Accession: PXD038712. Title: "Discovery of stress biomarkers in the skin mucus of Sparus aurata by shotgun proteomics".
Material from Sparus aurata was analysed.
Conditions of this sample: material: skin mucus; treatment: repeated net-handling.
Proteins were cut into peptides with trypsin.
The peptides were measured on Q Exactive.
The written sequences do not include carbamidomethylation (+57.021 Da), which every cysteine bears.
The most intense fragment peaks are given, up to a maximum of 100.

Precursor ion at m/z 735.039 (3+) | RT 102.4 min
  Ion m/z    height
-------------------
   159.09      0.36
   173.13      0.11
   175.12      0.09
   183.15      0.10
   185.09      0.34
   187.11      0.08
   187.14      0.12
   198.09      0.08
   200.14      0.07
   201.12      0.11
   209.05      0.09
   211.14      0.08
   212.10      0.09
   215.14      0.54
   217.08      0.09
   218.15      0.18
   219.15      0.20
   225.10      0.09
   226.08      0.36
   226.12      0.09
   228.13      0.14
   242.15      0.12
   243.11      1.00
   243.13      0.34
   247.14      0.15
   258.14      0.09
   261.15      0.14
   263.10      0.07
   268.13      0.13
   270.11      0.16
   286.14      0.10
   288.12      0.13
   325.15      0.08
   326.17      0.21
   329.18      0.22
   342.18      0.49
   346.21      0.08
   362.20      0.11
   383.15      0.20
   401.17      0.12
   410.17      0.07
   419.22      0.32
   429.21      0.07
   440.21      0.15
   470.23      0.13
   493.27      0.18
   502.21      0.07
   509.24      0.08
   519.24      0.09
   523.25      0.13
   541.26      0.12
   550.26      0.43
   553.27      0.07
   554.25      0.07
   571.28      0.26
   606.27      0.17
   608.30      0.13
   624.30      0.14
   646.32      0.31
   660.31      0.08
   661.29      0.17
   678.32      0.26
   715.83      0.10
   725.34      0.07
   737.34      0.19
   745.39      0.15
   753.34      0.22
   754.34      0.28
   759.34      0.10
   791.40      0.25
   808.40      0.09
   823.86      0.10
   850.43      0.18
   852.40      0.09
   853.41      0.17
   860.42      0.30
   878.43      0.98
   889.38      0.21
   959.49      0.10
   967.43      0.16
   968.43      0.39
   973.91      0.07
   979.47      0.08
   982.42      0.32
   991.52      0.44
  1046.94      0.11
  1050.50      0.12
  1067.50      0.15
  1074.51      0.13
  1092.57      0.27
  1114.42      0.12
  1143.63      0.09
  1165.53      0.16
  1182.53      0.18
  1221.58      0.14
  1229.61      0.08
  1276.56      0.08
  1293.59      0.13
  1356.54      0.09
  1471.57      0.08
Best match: NQVQTPLDNTTISLQMGTNK
Match confidence: 99%
Modifications: none
Formula: C91H155N27O34S
Calculated mass: 2202.0950 Da
Share of listed intensity explained: 40%
Residues whose order the peaks leave open: N1-Q2, P6-T10, N19-K20
Peak assignments:
b2-H2O 225.10
b2-NH3 226.08
b2 243.11
y2 261.15
b3-NH3 325.15
internal PLD 326.17
internal VQT 329.18
b3 342.18
y3 362.20
y4 419.22
internal PLDN 440.21
b4 470.23
internal PLDNT 541.26
y5 550.26
b5-H2O 553.27
b5-NH3 554.25
b5 571.28
y6-H2O 660.31
y6-NH3 661.29
y6 678.32
y7 791.40
y15-NH3 2+ 808.40
y8-H2O 860.42
y8 878.43
y9 991.52
y10 1092.57
Probably co-isolated: IEWMESHQDAELEDFQAK (3+), giving y2 218.15, b2 243.13, y3 346.21, b3 429.21, y4 493.27, y5 608.30, y6 737.34, y7 850.43, y8 979.47, y9 1050.50, y10 1165.53, y11 1293.59, b11 1356.54